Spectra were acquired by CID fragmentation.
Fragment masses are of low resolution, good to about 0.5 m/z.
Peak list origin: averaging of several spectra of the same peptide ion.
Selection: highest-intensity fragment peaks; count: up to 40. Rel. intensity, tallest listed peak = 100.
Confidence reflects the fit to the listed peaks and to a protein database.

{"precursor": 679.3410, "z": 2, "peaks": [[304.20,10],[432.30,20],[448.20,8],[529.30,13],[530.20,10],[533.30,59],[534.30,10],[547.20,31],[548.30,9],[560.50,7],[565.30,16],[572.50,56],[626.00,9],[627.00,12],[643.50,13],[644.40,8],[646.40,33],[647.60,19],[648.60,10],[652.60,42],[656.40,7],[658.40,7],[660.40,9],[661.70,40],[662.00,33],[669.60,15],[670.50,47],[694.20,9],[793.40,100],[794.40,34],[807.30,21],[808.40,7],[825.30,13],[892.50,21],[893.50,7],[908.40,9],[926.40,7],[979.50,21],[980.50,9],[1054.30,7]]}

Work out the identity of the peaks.
304.20 [y2 +ER], 432.30 [y3 +Q], 533.30 [y4 +T], 646.40 [y5 +I], 793.40 [y6 +F], 892.50 [y7 +V], 979.50 [y8 +S], 565.30 [b6], 825.30 [b8 +FI], 926.40 [b9 +T], 560.50 [y10-18^2], 448.20 [b5-18], 547.20 [b6-18], 908.40 [b9-18], 670.50 [p-18^2], 534.30 [y4+i], 548.30 [b6-18+i], 794.40 [y6+i], 893.50 [y7+i], 980.50 [y8+i]

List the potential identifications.
GYGTSVFITQER
Certainty: 99%

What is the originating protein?
Meprin A subunit beta (Mep1b, P28826), residues 556 to 567.

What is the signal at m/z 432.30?
The signal at m/z 432.30 is annotated y3: the last 3 residues (QER), charge 1+.

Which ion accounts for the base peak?
The peak at m/z 793.40 is assigned to y6, which represents the last 6 residues (FITQER), charge 1+.

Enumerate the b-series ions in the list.
b6, b8 and b9.